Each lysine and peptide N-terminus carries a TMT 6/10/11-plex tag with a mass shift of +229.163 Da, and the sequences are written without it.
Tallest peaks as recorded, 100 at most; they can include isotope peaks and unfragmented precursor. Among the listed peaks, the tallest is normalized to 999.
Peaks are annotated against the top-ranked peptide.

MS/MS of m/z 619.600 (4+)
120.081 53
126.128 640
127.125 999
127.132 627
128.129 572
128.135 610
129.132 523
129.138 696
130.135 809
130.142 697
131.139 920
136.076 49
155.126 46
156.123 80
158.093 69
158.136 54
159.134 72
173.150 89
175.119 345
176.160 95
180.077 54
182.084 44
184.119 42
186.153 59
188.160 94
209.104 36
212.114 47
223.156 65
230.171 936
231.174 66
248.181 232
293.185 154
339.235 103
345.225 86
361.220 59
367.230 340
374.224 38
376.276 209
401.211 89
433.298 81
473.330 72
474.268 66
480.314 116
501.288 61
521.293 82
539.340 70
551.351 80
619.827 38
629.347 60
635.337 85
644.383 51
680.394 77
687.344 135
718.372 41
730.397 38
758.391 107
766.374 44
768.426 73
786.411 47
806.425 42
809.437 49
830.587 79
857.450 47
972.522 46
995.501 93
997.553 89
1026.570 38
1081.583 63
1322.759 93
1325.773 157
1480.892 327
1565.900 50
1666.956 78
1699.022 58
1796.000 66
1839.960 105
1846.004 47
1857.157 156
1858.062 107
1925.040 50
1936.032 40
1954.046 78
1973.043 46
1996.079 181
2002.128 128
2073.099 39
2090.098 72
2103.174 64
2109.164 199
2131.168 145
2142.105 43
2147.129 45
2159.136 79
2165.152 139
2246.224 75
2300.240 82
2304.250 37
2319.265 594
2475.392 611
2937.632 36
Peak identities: 175.12 y1 +R, 345.23 y3 +VA, 474.27 y4 +E, 766.37 y6 +YE, 1480.89 y8 +KK, 1666.96 y10 +AD, 1796.00 y11 +E, 1925.04 y12 +E, 1996.08 y13 +A, 2109.16 y14 +I, 367.23 b1 +H, 184.12 b1++, 480.31 b2 +I, 551.35 b3 +A, 680.39 b4 +E, 809.44 b5 +E, 995.50 b7 +AD, 2002.13 b11, 2131.17 b12 +E, 158.09 y1-NH3, 339.24 a1, 2103.17 a12, 2475.39 p, 136.08 imm. Y, 230.17 intact tag, 126.13 reporter ion, 127.13 reporter ion, 127.13 reporter ion, 128.13 reporter ion, 128.14 reporter ion, 129.13 reporter ion, 129.14 reporter ion, 130.14 reporter ion, 130.14 reporter ion, 131.14 reporter ion, 231.17 intact tag M+1
ID: HIAEEADKKYEEVAR [0.99]
Molecular formula: C101[13C]12H182N25[15N]3O33
Intensity explained: 68%
Bonds covered: 10 of 14
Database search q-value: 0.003

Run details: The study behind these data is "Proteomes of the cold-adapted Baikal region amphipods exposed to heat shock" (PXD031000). Sample conditions: organism: Eulimnogammarus verrucosus; material: whole body; mixed conditions: heat shock (24.6 °C, 24 h), control 6 °C before and after exposition, pooled reference. Peptides were produced with trypsin as the protease. Mass spectrometer used: Q Exactive. Peaks come from MaxQuant's processed lists, in which most multiply charged fragments are given as 1+.